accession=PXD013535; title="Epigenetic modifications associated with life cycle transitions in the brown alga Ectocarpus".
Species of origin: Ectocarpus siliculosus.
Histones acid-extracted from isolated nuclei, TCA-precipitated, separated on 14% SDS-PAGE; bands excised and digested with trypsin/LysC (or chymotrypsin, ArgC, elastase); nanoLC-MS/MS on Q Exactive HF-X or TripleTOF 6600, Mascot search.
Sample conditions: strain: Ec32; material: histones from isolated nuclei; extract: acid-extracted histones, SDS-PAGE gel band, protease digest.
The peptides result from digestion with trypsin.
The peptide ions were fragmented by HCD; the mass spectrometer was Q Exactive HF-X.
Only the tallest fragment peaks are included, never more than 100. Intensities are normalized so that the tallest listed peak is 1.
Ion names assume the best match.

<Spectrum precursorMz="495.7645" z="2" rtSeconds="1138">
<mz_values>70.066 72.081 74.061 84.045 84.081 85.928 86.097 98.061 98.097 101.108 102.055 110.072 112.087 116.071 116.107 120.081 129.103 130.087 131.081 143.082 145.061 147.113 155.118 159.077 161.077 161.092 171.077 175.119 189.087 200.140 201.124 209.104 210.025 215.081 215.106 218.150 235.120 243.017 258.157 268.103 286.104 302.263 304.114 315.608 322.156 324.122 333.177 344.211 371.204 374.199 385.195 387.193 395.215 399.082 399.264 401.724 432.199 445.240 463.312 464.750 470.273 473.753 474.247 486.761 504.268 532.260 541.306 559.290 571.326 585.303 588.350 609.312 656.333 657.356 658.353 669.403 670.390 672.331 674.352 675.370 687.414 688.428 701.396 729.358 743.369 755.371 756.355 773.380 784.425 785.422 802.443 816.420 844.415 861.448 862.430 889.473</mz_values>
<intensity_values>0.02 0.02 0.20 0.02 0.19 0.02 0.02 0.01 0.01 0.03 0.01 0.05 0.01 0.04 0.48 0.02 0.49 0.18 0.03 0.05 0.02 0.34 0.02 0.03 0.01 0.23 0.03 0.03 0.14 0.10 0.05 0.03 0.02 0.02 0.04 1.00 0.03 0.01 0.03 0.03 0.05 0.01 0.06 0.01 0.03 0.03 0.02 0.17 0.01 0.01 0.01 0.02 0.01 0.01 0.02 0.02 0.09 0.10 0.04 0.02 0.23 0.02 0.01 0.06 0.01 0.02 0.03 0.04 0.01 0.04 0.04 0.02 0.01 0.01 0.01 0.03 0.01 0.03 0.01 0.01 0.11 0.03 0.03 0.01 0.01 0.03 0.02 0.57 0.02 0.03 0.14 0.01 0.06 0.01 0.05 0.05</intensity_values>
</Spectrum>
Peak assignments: 147.113: y1 +K, 218.150: y2 +A, 333.177: y3 +D, 588.350: y5 +RV, 687.414: y6 +V, 344.211: y6 2+, 802.443: y7 +D, 401.724: y7 2+, 889.473: y8 +S, 445.240: y8 2+, 189.087: b2 +TS, 304.114: b3 +D, 658.353: b6 +VRV, 773.380: b7 +D, 387.193: b7 2+, 844.415: b8 +A, 129.103: y1-H2O, 130.087: y1-NH3, 200.140: y2-H2O, 201.124: y2-NH3, 571.326: y5-NH3, 669.403: y6-H2O, 670.390: y6-NH3, 784.425: y7-H2O, 785.422: y7-NH3, 171.077: b2-H2O, 286.104: b3-H2O, 755.371: b7-H2O, 756.355: b7-NH3, 74.061: a1, 161.092: a2, 816.420: a8, 486.761: parent-H2O 2+, 371.204: internal DVR, 470.273: internal DVRV, 72.081: V immonium, 84.081: K-NH3 immonium, 101.108: K immonium, 112.087: R-NH3 immonium
Best hit: TSDVRVDAK
Conf.: confident
Chemical formula: C40H71N13O16 | Precursor error: +0.3 ppm | Cleavages seen: 7 of 8 | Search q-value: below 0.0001 | Source protein: 60S ribosomal protein L31 (Esi_0141_0063, D8LF70) | Order taken from the database: R5-V6